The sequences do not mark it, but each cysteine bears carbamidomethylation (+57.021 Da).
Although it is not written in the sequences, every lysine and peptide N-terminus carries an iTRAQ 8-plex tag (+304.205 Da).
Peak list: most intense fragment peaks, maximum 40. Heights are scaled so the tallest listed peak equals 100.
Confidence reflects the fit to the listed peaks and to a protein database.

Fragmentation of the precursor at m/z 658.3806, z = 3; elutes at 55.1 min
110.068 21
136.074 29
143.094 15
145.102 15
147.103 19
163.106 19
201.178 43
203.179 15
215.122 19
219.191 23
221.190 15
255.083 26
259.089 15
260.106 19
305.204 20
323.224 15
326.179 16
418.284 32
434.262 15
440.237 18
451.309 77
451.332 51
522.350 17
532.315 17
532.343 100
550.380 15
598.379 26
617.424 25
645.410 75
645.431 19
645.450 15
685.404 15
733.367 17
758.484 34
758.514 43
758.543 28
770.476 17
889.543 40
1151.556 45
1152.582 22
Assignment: LNIIMQEAASFK, probability 90%
Molecular formula: C75[13C]14H149N21[15N]2O24S
Monoisotopic mass: 1972.1277 Da
Precursor mass error: -3.9 ppm
Explained intensity: 23%
Bond coverage: 5 of 11
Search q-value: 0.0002
Ion assignments: 532.343 -> b2 | 758.514 -> b4 | 889.543 -> b5 | 598.379 -> y2 | 617.424 -> a3 | 645.431 -> b3

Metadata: Species of origin: Arachis hypogaea. The protein sample was treated with trypsin for digestion. Spectra from TripleTOF 5600.